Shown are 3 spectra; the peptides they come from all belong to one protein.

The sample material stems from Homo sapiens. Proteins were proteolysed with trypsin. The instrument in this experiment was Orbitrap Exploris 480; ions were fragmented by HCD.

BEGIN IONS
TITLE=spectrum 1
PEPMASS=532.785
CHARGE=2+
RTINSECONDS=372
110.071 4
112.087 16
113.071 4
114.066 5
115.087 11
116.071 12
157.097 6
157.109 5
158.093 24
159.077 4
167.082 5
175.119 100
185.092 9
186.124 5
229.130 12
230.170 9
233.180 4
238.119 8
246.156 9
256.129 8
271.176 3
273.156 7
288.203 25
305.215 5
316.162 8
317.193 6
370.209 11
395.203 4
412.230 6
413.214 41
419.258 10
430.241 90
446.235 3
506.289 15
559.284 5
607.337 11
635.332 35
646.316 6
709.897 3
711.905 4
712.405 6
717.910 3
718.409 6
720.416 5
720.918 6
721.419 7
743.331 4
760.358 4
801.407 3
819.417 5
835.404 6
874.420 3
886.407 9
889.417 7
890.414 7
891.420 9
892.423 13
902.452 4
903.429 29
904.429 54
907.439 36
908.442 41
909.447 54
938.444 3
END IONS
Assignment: (+304.21)-NSEPSAR (confidence 99%)
Interpreted peaks: {"175.119": "y(1) +R", "246.156": "y(2) +A", "430.241": "y(4) +PS", "559.284": "y(5) +E", "646.316": "y(6) +S", "419.258": "b(1) +(+304.21)-N", "506.289": "b(2) +S", "635.332": "b(3) +E", "819.417": "b(5) +PS", "157.109": "y(1)-H2O", "158.093": "y(1)-NH3", "229.130": "y(2)-NH3", "316.162": "y(3)-NH3", "412.230": "y(4)-H2O", "413.214": "y(4)-NH3", "801.407": "b(5)-H2O", "607.337": "a(3)", "157.097": "internal-PS-CO", "159.077": "internal-SA", "167.082": "internal-PS-H2O", "185.092": "internal-PS", "238.119": "internal-PSA-H2O", "256.129": "internal-PSA", "112.087": "imm. R-NH3", "305.215": "whole tag"}

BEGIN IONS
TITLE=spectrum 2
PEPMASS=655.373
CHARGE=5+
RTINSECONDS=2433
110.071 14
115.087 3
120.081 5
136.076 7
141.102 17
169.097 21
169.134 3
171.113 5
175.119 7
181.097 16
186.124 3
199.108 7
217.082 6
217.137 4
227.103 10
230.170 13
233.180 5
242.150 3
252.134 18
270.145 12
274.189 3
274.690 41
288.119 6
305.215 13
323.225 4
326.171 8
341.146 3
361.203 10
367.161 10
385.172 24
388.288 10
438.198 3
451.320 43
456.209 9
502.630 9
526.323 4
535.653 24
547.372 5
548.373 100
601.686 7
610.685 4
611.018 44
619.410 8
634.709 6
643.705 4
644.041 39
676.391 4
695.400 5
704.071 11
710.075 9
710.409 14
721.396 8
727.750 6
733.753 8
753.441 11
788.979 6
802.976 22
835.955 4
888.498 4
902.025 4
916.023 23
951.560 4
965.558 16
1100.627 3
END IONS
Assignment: (+304.21)-RMEPPASK(+304.21)VPEVPTAPATDAAPK(+304.21) (confidence 99%)
Interpreted peaks: {"451.320": "y(1) +K(+304.21)", "548.373": "y(2) +P", "274.690": "y(2)^2+", "619.410": "y(3) +A", "721.396": "b(3) +(+304.21)-RME", "361.203": "b(3)^2+", "753.441": "b(8)^2+", "502.630": "b(8)^3+", "802.976": "b(9)^2+ +V", "535.653": "b(9)^3+", "916.023": "b(11)^2+ +PE", "611.018": "b(11)^3+", "965.558": "b(12)^2+ +V", "644.041": "b(12)^3+", "676.391": "b(13)^3+ +P", "710.075": "b(14)^3+ +T", "733.753": "b(15)^3+ +A", "141.102": "internal-PA-CO", "169.097": "internal-PA", "171.113": "internal-PT-CO", "181.097": "internal-PT-H2O", "199.108": "internal-PT", "217.082": "internal-TD", "227.103": "internal-EP", "252.134": "internal-PTA-H2O", "270.145": "internal-PTA", "288.119": "internal-ATD", "326.171": "internal-VPE", "385.172": "internal-PATD", "456.209": "internal-PATDA", "305.215": "whole tag", "710.409": "b(14)^3+ isotope"}

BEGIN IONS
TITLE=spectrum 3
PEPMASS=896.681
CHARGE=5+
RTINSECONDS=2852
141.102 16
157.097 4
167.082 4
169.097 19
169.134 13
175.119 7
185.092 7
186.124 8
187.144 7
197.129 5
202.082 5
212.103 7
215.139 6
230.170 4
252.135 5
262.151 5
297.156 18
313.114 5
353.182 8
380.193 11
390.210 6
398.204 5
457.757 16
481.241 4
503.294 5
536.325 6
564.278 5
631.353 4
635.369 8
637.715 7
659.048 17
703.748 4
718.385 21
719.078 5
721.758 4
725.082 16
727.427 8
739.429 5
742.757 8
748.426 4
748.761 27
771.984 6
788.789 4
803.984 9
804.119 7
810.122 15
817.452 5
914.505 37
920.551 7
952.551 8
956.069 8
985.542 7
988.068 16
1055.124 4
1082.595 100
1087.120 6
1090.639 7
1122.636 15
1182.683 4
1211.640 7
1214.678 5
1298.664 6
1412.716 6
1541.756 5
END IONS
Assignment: (+304.21)-RVEIQM(+15.99)PK(+304.21)PAEAPTAPSPAQTLENSEPAPVSQLQSR (confidence 99%)
Interpreted peaks: {"175.119": "y(1) +R", "262.151": "y(2) +S", "390.210": "y(3) +Q", "503.294": "y(4) +L", "631.353": "y(5) +Q", "718.385": "y(6) +S", "817.452": "y(7) +V", "914.505": "y(8) +P", "457.757": "y(8)^2+", "985.542": "y(9) +A", "1082.595": "y(10) +P", "1211.640": "y(11) +E", "1298.664": "y(12) +S", "1412.716": "y(13) +N", "1541.756": "y(14) +E", "803.984": "b(8)^2+", "536.325": "b(8)^3+", "952.551": "b(11)^2+ +PAE", "635.369": "b(11)^3+", "988.068": "b(12)^2+ +A", "659.048": "b(12)^3+", "1087.120": "b(14)^2+ +PT", "725.082": "b(14)^3+", "1122.636": "b(15)^2+ +A", "748.761": "b(15)^3+", "1214.678": "b(17)^2+ +PS", "810.122": "b(17)^3+", "141.102": "internal-PA-CO", "157.097": "internal-PS-CO", "167.082": "internal-PS-H2O", "169.097": "internal-PA", "169.134": "internal-PV-CO", "185.092": "internal-PS", "187.144": "internal-TL-CO", "197.129": "internal-PV", "202.082": "internal-NS", "215.139": "internal-TL", "297.156": "internal-PAQ", "353.182": "internal-APSP", "398.204": "internal-PAQT", "481.241": "internal-PSPAQ"}

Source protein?
Septin-9 (SEPTIN9, Q9UHD8).

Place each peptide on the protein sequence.
NSEPSAR (70-76), RMEPPASKVPEVPTAPATDAAPK (164-186), RVEIQMPKPAEAPTAPSPAQTLENSEPAPVSQLQSR (187-222).

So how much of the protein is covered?
11% (66 of 586 residues).